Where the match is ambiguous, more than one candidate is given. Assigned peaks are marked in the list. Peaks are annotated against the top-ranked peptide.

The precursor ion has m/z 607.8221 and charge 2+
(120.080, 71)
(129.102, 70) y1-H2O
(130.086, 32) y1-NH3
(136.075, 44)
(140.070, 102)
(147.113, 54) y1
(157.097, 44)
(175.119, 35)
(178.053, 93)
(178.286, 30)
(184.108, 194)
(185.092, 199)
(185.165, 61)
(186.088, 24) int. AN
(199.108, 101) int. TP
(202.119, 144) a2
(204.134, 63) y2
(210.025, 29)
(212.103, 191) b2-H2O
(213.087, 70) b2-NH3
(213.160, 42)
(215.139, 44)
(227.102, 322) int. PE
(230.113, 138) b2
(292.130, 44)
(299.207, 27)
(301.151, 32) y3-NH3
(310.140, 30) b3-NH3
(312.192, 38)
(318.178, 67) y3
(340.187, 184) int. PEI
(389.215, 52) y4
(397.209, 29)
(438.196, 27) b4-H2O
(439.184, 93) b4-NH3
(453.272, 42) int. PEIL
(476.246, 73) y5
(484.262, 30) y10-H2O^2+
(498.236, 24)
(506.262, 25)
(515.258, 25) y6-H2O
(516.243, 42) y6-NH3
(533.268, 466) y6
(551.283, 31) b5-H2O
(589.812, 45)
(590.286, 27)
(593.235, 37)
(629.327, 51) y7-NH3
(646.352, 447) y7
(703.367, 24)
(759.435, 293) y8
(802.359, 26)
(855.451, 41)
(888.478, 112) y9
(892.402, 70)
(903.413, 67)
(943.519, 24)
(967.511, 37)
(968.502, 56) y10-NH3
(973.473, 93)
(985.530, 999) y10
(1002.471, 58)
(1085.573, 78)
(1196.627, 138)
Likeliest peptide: QTPEILGSANGK
Est. probability: 0.99
Modified residues: none
Share of listed intensity explained: 69%
Bond coverage: 10 of 11
From protein: Histone-lysine N-methyltransferase NSD2 (Nsd2, Q8BVE8)
Position in protein: 23-34
Organism: Mus musculus

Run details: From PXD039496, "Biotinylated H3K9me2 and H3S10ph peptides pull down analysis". The sample originates from Mus musculus. Proteolysis was carried out with trypsin. Spectra from Orbitrap Fusion Lumos. Charge deconvolution was applied to those fragments whose charge was readable.